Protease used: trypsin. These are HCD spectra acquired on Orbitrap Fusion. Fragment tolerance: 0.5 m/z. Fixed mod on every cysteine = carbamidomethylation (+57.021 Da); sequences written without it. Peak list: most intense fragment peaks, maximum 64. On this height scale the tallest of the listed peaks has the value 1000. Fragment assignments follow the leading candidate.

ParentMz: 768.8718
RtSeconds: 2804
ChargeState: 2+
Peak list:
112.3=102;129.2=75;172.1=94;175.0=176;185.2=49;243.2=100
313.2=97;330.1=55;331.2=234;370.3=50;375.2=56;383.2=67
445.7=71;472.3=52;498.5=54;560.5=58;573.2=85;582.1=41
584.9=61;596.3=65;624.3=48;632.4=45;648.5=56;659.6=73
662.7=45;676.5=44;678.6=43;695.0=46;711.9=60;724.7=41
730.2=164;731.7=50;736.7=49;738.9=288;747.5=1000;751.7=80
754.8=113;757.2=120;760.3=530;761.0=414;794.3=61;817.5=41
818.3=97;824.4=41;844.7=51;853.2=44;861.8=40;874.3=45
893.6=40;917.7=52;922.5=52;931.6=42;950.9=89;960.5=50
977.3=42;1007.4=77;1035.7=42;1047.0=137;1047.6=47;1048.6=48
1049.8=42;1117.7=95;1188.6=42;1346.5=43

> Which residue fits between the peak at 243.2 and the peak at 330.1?
The separation is 86.9, consistent with serine (S) at residue mass 87.0.

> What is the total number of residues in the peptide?
Peptide length = 13 residues.

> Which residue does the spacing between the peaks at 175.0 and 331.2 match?
The gap amounts to 156.2; the matching residue is arginine (R) at residue mass 156.1.

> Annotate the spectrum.
- p-H2O^2, 760.3
- y2, 331.2
- y1, 175.0
- b2, 243.2
- b3-NH3 or y2-H2O, 313.2
- b1, 172.1
- b4-H2O, 383.2
- b3, 330.1
- b5, 472.3
- b9, 960.5
- y8-NH3, 1048.6
- y8-H2O, 1047.6
- y5, 676.5
- b11-H2O, 1188.6

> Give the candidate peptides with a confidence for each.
{"(+43.01)-QASAANQFVMDRR": 0.85}

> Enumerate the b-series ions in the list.
b1, b2, b3, b5 and b9.

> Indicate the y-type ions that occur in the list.
y1, y2 and y5.